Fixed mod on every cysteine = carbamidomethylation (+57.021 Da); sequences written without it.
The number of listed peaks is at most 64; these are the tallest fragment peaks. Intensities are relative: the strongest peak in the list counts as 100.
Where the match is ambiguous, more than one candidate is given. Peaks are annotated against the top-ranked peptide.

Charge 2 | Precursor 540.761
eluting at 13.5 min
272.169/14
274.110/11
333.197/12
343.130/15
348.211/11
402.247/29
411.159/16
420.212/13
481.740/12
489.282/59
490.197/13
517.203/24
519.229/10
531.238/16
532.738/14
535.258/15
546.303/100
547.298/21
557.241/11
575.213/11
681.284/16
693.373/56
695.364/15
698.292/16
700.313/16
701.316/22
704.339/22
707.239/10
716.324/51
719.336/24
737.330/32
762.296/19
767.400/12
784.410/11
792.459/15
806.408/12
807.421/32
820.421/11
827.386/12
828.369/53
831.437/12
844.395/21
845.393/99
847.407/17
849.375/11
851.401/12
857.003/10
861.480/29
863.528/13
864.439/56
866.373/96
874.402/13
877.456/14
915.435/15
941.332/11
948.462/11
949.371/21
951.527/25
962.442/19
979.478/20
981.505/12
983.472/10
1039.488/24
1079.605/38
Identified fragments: {"274.110": "b3", "402.247": "y4", "489.282": "y5", "517.203": "b5-H2O", "546.303": "y6", "575.213": "b6-NH3", "693.373": "y7", "807.421": "y8", "847.407": "y9-NH3", "849.375": "b9", "864.439": "y9", "962.442": "y10-NH3", "979.478": "y10"}
Ranking: {"TDGNFGSGLGR": "almost certain, 99%"}
PTMs: none; Chemical formula: C44H69N15O17; Intensity explained: 30%; Cleavages seen: 8 of 10; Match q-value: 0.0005; Neutral mass: 1079.507 Da; Stretches of unproven order: G8-L9, G10-R11

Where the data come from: This one is from Phytophthora nicotianae. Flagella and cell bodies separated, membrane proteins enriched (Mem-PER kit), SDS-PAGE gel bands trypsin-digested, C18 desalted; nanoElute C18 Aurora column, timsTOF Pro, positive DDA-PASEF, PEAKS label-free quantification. Conditions of this sample: material: zoospore flagella membrane fraction; time: zoospore stage; medium: V8 liquid medium, then 2% water agar for 7 days, zoospores released in water; extract: membrane-enriched (Mem-PER), SDS-PAGE gel band in-gel tryptic digest. Enzyme: trypsin. Measurements were performed with timsTOF Pro as the instrument.